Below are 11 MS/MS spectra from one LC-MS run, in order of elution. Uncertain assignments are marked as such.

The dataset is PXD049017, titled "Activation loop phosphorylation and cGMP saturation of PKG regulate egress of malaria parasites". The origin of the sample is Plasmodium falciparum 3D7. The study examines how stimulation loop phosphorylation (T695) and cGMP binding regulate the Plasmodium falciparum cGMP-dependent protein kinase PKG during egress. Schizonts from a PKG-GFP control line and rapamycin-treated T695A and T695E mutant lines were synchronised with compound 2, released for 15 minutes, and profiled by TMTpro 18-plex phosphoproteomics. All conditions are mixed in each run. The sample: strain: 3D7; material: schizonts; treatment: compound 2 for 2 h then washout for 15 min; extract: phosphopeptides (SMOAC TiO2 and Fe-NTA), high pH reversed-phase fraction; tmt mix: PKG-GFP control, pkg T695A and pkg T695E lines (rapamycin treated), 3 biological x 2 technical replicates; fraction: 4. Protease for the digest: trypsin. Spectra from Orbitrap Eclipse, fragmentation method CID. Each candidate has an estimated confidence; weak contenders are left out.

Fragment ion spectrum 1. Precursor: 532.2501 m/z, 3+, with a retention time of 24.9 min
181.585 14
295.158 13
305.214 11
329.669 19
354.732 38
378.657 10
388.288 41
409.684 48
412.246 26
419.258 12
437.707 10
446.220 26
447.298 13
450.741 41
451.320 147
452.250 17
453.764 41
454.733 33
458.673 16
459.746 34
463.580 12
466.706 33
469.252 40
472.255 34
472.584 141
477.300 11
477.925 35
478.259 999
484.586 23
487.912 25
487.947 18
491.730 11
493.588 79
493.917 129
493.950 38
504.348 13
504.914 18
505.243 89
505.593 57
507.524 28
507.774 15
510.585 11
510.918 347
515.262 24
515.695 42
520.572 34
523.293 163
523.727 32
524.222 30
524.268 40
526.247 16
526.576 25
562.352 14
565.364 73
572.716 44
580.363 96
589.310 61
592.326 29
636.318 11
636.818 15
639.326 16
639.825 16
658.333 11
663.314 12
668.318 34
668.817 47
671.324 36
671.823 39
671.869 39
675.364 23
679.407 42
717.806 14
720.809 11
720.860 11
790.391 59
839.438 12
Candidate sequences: {"(+304.21)-M(+15.99)HS(+79.97)C(+57.02)NNK(+304.21)": "99%"}
Mods: a TMTpro tag on the N-terminus, oxidation on M1, phosphorylation on S3, carbamidomethylation on C4 and a TMTpro tag on K7
Matched intensity: 26%
Labelled peaks: 451.320 -> y1; 565.364 -> y2; 679.407 -> y3; 839.438 -> y4; 452.250 -> b1; 589.310 -> b2; 295.158 -> b2^2; 378.657 -> b3^2; 458.673 -> b4^2; 515.695 -> b5^2; 572.716 -> b6^2; 454.733 -> y5-98^2; 658.333 -> b3-98; 329.669 -> b3-98^2; 409.684 -> b4-98^2; 466.706 -> b5-98^2; 523.727 -> b6-98^2; 510.918 -> precursor-64^3; 526.247 -> precursor-18^3; 526.576 -> precursor-17^3; 305.214 -> intact tag

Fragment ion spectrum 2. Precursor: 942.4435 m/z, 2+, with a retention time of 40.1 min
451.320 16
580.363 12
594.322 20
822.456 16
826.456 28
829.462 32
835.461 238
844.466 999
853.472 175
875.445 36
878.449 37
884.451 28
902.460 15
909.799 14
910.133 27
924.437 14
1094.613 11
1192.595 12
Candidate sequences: {"(+304.21)-YGS(+79.97)SS(+79.97)TTREK(+304.21)": "35%", "(+304.21)-YGS(+79.97)S(+79.97)STTREK(+304.21)": "20%", "(+304.21)-YGS(+79.97)SSTT(+79.97)REK(+304.21)": "20%", "(+304.21)-YGS(+79.97)SST(+79.97)TREK(+304.21)": "15%"}
Same sequence; the site is what is uncertain.
Labelled peaks (top candidate): 451.320 -> y1; 580.363 -> y2; 1192.595 -> y7; 1094.613 -> y7-98; 594.322 -> b3-98

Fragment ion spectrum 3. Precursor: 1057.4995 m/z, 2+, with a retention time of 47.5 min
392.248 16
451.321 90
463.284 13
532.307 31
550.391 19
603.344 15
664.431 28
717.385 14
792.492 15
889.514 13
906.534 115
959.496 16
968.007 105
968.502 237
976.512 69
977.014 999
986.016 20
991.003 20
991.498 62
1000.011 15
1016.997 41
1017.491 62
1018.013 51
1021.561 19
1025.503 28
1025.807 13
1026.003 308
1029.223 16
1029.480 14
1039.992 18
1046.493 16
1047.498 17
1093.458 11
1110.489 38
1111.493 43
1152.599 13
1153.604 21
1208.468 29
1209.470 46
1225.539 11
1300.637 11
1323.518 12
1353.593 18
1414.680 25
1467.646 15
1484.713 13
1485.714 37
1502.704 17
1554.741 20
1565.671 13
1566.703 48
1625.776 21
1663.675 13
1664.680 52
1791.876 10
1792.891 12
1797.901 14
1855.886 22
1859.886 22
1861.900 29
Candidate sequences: {"(+304.21)-SAS(+79.97)ANM(+15.99)MDNQNVK(+304.21)": "95%"}
Mods: a TMTpro tag on the N-terminus, phosphorylation on S3, oxidation on M6 and a TMTpro tag on K13
Matched intensity: 18%
Labelled peaks: 451.321 -> y1; 550.391 -> y2; 664.431 -> y3; 792.492 -> y4; 906.534 -> y5; 1021.561 -> y6; 1152.599 -> y7; 1484.713 -> y10; 392.248 -> b1; 463.284 -> b2; 1208.468 -> b8; 1663.675 -> b12; 889.514 -> y5-17; 532.307 -> b3-98; 603.344 -> b4-98; 717.385 -> b5-98; 1110.489 -> b8-98; 1025.503 -> precursor-64^2; 1111.493 -> b8-98 M+1

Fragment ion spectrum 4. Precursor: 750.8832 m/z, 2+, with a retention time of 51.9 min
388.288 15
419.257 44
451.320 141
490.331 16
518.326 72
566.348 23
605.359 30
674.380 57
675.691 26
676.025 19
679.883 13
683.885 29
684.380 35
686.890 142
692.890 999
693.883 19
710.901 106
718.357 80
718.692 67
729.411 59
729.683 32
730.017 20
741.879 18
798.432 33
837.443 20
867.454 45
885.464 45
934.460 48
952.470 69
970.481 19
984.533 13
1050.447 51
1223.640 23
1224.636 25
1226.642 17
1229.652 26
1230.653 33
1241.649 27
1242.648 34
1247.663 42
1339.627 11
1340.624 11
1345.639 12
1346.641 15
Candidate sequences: {"(+304.21)-NVSS(+79.97)YDK(+304.21)": "98%"}
Mods: a TMTpro tag on the N-terminus, phosphorylation on S4 and a TMTpro tag on K7
Matched intensity: 26%
Labelled peaks: 451.320 -> y1; 566.348 -> y2; 729.411 -> y3; 419.257 -> b1; 518.326 -> b2; 605.359 -> b3; 1050.447 -> b6; 798.432 -> y4-98; 885.464 -> y5-98; 984.533 -> y6-98; 674.380 -> b4-98; 837.443 -> b5-98; 952.470 -> b6-98; 490.331 -> a2; 741.879 -> precursor-18^2

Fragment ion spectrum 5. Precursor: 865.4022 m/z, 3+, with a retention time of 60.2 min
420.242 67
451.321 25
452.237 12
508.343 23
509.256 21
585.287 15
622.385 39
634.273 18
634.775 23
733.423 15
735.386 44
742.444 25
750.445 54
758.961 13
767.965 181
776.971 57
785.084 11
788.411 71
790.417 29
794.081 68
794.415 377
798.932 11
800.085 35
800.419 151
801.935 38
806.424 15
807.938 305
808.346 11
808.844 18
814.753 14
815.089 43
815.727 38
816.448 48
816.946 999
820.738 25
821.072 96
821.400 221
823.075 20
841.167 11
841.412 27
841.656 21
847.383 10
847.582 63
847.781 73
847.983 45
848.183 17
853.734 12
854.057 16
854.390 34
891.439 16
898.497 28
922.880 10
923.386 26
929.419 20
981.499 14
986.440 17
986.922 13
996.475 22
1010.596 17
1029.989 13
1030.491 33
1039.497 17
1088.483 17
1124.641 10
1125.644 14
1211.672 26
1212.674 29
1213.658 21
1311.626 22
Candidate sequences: {"(+304.21)-DNRGSS(+79.97)NS(+79.97)TSNFIQNGK(+304.21)": "25%", "(+304.21)-DNRGS(+79.97)SNS(+79.97)TSNFIQNGK(+304.21)": "20%", "(+304.21)-DNRGSS(+79.97)NST(+79.97)SNFIQNGK(+304.21)": "15%", "(+304.21)-DNRGS(+79.97)SNST(+79.97)SNFIQNGK(+304.21)": "15%"}
Same sequence; the site is what is uncertain.
Labelled peaks (top candidate): 451.321 -> y1; 508.343 -> y2; 622.385 -> y3; 750.445 -> y4; 1010.596 -> y6; 1124.641 -> y7; 1211.672 -> y8; 420.242 -> b1; 922.880 -> b13^2; 733.423 -> y4-17; 452.237 -> b6-98^2; 509.256 -> b7-98^2; 1125.644 -> y7 M+1; 1212.674 -> y8 M+1

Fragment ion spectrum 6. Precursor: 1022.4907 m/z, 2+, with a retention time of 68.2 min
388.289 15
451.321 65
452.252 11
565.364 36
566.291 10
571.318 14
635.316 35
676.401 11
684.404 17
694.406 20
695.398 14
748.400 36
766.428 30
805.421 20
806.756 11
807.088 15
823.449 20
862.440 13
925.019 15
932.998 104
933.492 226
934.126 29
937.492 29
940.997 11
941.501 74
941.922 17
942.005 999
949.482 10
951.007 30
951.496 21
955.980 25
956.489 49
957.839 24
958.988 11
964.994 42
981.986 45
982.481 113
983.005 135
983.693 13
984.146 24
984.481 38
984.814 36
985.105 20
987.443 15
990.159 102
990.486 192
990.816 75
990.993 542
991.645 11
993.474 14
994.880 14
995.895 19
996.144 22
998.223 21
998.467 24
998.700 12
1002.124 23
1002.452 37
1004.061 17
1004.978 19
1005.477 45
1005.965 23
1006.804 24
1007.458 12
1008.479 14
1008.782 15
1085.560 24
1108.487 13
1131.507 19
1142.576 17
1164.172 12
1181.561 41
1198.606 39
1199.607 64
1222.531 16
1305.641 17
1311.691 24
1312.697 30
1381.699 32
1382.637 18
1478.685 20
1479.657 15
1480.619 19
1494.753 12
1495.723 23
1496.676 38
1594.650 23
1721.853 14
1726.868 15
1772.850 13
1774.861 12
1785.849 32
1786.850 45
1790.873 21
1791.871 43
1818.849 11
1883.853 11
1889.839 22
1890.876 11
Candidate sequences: {"(+304.21)-M(+15.99)NS(+79.97)INFNEENK(+304.21)": "90%"}
Mods: a TMTpro tag on the N-terminus, oxidation on M1, phosphorylation on S3 and a TMTpro tag on K11
Matched intensity: 13%
Labelled peaks: 451.321 -> y1; 565.364 -> y2; 694.406 -> y3; 823.449 -> y4; 937.492 -> y5; 1198.606 -> y7; 1311.691 -> y8; 1478.685 -> y9; 452.252 -> b1; 566.291 -> b2; 676.401 -> y3-18; 1494.753 -> y10-98; 635.316 -> b3-98; 748.400 -> b4-98; 862.440 -> b5-98; 990.486 -> precursor-64^2; 1312.697 -> y8 M+1

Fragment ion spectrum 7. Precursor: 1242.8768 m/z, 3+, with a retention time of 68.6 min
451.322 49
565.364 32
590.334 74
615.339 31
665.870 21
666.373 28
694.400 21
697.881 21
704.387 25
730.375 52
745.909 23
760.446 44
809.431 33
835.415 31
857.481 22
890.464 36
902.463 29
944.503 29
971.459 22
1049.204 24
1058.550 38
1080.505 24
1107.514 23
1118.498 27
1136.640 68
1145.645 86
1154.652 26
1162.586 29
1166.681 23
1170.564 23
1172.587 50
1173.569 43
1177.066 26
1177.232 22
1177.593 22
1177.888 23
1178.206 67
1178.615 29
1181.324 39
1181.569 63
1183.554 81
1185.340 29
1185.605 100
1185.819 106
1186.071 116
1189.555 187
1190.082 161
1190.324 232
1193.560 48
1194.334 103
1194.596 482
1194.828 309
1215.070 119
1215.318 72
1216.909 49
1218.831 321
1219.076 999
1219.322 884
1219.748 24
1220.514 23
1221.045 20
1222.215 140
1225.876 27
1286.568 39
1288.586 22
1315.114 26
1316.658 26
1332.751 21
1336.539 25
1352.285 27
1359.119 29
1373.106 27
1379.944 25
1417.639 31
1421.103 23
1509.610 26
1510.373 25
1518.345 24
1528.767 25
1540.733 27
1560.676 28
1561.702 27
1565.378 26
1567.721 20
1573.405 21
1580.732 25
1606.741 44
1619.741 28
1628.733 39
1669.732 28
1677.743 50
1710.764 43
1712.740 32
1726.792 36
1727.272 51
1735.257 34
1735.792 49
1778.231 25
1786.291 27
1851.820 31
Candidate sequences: {"(+304.21)-M(+15.99)K(+304.21)TEDNDNSY(+79.97)DEYEDDNSYENK(+304.21)": "40%", "(+304.21)-M(+15.99)K(+304.21)TEDNDNS(+79.97)YDEYEDDNSYENK(+304.21)": "35%", "(+304.21)-M(+15.99)K(+304.21)TEDNDNSYDEY(+79.97)EDDNSYENK(+304.21)": "10%"}
Same sequence; the site is what is uncertain.
Labelled peaks (top candidate): 451.322 -> y1; 565.364 -> y2; 694.400 -> y3; 857.481 -> y4; 944.503 -> y5; 1058.550 -> y6; 1173.569 -> y7; 1288.586 -> y8; 1417.639 -> y9; 1580.732 -> y10; 615.339 -> b5^2

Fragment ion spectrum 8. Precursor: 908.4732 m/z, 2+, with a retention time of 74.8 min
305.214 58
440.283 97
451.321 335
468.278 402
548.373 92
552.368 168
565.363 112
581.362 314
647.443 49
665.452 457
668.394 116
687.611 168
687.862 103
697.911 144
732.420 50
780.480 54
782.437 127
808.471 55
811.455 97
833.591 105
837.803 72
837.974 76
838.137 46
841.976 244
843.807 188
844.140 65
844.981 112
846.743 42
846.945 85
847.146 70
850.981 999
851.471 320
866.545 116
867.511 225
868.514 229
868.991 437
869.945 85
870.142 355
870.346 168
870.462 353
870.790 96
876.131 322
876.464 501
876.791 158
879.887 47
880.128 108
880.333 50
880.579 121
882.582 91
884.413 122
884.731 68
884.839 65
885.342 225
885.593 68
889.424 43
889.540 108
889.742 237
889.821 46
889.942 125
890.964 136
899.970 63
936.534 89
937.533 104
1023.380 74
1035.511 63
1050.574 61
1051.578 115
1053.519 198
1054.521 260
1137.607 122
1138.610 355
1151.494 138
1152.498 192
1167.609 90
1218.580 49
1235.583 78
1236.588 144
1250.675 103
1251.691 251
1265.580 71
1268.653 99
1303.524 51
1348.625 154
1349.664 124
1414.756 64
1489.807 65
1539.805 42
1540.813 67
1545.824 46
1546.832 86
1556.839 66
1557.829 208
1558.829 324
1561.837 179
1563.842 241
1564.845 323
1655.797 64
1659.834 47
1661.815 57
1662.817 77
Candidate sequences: {"(+304.21)-YISNS(+79.97)SDLTK(+304.21)": "98%"}
Mods: a TMTpro tag on the N-terminus, phosphorylation on S5 and a TMTpro tag on K10
Matched intensity: 26%
Labelled peaks: 451.321 -> y1; 552.368 -> y2; 665.452 -> y3; 780.480 -> y4; 867.511 -> y5; 1235.583 -> y8; 468.278 -> b1; 581.362 -> b2; 668.394 -> b3; 782.437 -> b4; 1151.494 -> b7; 647.443 -> y3-18; 936.534 -> y6-98; 1050.574 -> y7-98; 1137.607 -> y8-98; 1053.519 -> b7-98; 440.283 -> a1; 305.214 -> intact tag; 868.514 -> y5 M+1; 937.533 -> y6-98 M+1; 1054.521 -> b7-98 M+1; 1152.498 -> b7 M+1

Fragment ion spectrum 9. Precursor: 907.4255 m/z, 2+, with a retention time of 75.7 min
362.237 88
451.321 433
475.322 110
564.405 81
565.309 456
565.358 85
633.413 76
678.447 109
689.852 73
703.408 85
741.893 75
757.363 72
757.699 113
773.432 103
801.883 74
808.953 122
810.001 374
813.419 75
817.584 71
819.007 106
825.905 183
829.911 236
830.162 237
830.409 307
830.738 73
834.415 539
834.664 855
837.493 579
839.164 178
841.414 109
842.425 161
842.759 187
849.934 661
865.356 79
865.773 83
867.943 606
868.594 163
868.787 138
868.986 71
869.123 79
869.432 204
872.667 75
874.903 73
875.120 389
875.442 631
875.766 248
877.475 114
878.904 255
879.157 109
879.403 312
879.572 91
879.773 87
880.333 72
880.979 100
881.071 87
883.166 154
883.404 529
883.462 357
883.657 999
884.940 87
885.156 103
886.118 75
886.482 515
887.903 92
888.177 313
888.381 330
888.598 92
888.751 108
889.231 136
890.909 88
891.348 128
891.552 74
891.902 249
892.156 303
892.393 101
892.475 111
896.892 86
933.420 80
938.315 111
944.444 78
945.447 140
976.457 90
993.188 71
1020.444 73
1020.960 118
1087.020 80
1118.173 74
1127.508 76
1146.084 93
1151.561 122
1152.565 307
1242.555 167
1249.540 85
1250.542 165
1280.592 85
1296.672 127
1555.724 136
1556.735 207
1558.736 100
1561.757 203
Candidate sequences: {"(+304.21)-GINNS(+79.97)TYDNIYR": "85%"}
Mods: a TMTpro tag on the N-terminus and phosphorylation on S5
Matched intensity: 6%
Labelled peaks: 565.309 -> y4; 944.444 -> y7; 362.237 -> b1; 475.322 -> b2; 703.408 -> b4; 1249.540 -> b8; 1127.508 -> y9-98; 1151.561 -> b8-98

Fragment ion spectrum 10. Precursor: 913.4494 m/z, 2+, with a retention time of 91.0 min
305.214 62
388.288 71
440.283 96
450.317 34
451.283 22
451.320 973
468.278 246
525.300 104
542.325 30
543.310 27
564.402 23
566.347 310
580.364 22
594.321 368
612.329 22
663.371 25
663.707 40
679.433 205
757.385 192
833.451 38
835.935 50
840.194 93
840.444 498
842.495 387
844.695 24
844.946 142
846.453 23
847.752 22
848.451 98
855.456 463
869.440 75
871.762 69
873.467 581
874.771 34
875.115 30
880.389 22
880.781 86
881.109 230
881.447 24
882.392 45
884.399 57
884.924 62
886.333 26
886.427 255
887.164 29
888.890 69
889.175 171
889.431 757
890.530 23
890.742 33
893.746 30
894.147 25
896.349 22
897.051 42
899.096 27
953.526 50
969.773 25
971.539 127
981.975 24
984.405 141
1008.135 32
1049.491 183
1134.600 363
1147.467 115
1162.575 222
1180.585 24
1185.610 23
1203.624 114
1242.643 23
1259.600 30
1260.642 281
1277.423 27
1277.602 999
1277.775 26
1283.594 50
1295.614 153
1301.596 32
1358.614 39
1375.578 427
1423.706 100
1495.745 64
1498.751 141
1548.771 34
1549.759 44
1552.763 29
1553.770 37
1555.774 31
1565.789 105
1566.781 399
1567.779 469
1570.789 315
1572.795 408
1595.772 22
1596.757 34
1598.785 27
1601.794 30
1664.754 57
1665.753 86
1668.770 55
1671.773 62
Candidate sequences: {"(+304.21)-YGS(+79.97)YEYLDK(+304.21)": "99%"}
Mods: a TMTpro tag on the N-terminus, phosphorylation on S3 and a TMTpro tag on K9
Matched intensity: 47%
Labelled peaks: 451.320 -> y1; 566.347 -> y2; 679.433 -> y3; 842.495 -> y4; 971.539 -> y5; 1134.600 -> y6; 1301.596 -> y7; 1358.614 -> y8; 468.278 -> b1; 525.300 -> b2; 984.405 -> b5; 1147.467 -> b6; 1375.578 -> b8; 953.526 -> y5-18; 1203.624 -> y7-98; 1283.594 -> y7-18; 1260.642 -> y8-98; 594.321 -> b3-98; 757.385 -> b4-98; 886.427 -> b5-98; 1049.491 -> b6-98; 1162.575 -> b7-98; 1277.602 -> b8-98; 440.283 -> a1; 305.214 -> intact tag

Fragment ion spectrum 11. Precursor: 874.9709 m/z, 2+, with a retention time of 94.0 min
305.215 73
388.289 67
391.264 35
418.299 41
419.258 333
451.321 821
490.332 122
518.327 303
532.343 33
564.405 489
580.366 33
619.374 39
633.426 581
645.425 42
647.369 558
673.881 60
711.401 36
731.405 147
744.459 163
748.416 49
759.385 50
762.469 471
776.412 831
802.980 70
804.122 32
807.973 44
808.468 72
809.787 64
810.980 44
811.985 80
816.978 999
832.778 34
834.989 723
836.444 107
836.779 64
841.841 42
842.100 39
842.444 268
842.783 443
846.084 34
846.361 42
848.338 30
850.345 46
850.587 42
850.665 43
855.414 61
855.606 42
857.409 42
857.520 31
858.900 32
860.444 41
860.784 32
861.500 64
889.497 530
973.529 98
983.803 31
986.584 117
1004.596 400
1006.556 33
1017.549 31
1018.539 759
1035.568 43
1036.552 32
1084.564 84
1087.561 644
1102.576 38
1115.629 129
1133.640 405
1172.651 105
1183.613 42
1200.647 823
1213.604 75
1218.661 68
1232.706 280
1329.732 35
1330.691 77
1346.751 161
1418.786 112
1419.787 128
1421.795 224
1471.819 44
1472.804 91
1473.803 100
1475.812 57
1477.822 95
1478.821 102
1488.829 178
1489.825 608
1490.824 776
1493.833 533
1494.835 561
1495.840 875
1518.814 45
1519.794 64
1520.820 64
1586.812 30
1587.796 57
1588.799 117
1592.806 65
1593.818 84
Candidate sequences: {"(+304.21)-NVEELES(+79.97)LK(+304.21)": "99%"}
Mods: a TMTpro tag on the N-terminus, phosphorylation on S7 and a TMTpro tag on K9
Matched intensity: 48%
Labelled peaks: 451.321 -> y1; 564.405 -> y2; 731.405 -> y3; 860.444 -> y4; 973.529 -> y5; 1102.576 -> y6; 1330.691 -> y8; 419.258 -> b1; 518.327 -> b2; 647.369 -> b3; 776.412 -> b4; 889.497 -> b5; 1018.539 -> b6; 633.426 -> y3-98; 762.469 -> y4-98; 1004.596 -> y6-98; 1084.564 -> y6-18; 1133.640 -> y7-98; 1213.604 -> y7-18; 1232.706 -> y8-98; 759.385 -> b4-17; 1087.561 -> b7-98; 1200.647 -> b8-98; 391.264 -> a1; 490.332 -> a2; 619.374 -> a3; 748.416 -> a4; 861.500 -> a5; 305.215 -> intact tag